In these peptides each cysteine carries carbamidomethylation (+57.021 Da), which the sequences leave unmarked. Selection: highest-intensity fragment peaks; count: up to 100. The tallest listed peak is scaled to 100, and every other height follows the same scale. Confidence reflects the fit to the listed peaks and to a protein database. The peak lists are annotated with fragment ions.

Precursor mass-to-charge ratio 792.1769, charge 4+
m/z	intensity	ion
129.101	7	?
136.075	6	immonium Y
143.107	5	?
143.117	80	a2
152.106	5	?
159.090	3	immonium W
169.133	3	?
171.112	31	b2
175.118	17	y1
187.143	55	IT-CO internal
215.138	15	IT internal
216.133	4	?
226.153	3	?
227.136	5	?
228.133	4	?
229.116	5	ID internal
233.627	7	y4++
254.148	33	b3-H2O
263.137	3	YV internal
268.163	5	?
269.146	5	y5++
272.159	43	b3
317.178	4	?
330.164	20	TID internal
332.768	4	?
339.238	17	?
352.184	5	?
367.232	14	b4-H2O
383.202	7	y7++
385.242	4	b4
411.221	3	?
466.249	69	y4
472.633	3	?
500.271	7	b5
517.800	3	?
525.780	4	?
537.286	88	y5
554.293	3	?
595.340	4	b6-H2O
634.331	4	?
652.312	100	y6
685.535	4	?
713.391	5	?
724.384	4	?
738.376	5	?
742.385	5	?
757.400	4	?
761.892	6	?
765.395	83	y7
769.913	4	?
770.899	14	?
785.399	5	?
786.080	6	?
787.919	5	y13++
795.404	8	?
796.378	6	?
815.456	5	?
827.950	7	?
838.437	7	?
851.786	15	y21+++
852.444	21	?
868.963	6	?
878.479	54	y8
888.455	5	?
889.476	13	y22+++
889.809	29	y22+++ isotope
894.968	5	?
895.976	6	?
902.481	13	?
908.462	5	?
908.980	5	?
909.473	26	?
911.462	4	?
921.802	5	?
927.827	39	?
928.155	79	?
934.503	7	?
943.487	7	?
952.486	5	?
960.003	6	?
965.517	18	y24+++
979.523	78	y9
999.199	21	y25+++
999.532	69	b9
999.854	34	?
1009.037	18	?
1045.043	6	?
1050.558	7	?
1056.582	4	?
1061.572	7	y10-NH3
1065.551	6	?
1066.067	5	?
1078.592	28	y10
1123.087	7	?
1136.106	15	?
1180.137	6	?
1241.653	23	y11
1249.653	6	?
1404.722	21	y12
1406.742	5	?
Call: GITIDISLWKFETSK(ac)YYVTIIDAPGHR
Assignment confidence: fair
Alternatives: GITIDISLWK(ac)FETSKYYVTIIDAPGHR, speculative

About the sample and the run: Species sampled: Homo sapiens. Digestion: trypsin. Ions fragmented via HCD.